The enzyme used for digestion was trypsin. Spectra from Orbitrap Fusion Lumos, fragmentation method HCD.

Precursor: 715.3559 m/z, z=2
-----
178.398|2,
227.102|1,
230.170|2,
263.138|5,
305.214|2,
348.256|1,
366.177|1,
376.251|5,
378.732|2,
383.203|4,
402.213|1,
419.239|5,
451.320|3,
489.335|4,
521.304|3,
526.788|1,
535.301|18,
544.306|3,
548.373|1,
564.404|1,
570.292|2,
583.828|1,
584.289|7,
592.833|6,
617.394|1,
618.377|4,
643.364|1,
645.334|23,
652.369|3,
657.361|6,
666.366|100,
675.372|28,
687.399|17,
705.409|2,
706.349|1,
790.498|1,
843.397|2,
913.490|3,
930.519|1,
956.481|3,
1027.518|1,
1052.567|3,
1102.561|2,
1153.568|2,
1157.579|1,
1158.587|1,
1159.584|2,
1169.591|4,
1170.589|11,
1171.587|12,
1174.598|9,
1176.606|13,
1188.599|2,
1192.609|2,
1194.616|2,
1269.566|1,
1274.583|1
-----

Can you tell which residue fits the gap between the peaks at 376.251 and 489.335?
Gap of 113.084 observed, consistent with residue mass 113.084 for leucine or isoleucine (L/I).

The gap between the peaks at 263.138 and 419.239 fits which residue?
For a gap of 156.101, the match is arginine (R), with residue mass 156.101.

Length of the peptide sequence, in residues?
Its length is 9 residues.

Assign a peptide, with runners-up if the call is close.
[+304.2071]-ALES[+79.9663]PERPF
Reliability: 99%

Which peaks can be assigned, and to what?
227.102: int(PE), 263.138: y2, 305.214: tag ion, 348.256: a1, 376.251: b1, 383.203: int(PER), 402.213: y3-17, 419.239: y3, 489.335: b2, 535.301: b7-98^2, 583.828: b8-98^2, 584.289: b7^2, 618.377: b3, 645.334: y5, 666.366: prec-98^2, 687.399: b4-98, 706.349: prec-18^2, 843.397: y7-98, 913.490: b6-98, 956.481: y8-98

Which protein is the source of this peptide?
Phosphoglycerate kinase 1 (PGK1, P00558), residues 200 to 208.

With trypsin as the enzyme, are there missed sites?
It has none.

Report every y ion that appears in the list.
y2, y3 and y5.